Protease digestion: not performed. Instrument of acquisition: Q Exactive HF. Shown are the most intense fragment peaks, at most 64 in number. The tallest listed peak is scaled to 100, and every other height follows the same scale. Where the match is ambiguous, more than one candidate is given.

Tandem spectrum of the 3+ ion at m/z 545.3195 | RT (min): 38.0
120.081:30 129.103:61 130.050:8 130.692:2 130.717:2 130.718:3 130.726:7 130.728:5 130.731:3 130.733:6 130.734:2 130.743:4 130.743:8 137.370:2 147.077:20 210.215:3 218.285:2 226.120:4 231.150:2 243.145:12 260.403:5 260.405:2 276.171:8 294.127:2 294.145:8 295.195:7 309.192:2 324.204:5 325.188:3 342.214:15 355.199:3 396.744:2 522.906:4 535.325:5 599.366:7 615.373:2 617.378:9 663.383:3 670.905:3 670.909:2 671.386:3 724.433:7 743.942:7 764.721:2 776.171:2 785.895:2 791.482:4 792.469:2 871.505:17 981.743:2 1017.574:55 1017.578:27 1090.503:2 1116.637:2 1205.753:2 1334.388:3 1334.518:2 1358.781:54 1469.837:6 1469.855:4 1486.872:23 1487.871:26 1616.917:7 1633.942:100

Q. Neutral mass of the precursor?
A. Multiplying (m/z − 1.00728) by 3 gives a neutral mass of 1632.937 Da.

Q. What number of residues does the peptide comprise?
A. It has 13 residues.

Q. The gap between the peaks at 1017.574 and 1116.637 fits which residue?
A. The peaks are 99.063 apart, matching valine (V) with residue mass 99.068.

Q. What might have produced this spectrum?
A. FKNKVPEKQKLFQ
Conf.: high

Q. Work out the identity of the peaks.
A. {"y1": 147.077, "y2": 294.145, "y4": 535.325, "y5": 663.383, "y6": 791.482, "y8": 1017.574, "y9": 1116.637, "y11": 1358.781, "y12": 1486.872, "y12^2+": 743.942, "b2": 276.171, "b5": 617.378, "b5^2+": 309.192, "b11^2+": 670.905, "b12": 1487.871, "y1-NH3": 130.050, "y11-NH3^2+": 671.386, "b5-H2O": 599.366, "b12-H2O": 1469.855, "precursor": 1633.942, "internal KN": 243.145, "internal NKV": 342.214, "internal PEK": 355.199, "internal PEKQKL": 724.433, "imm F": 120.081}

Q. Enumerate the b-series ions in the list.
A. b2, b5, b11 and b12.

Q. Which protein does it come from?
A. Putative cytochrome c oxidase subunit 7A3, mitochondrial (COX7A2P2, O60397), residues 24 to 36; number of other genes with the same peptide: 1.

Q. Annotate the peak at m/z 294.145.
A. m/z 294.145 is y2: the last 2 residues (FQ), charge 1+.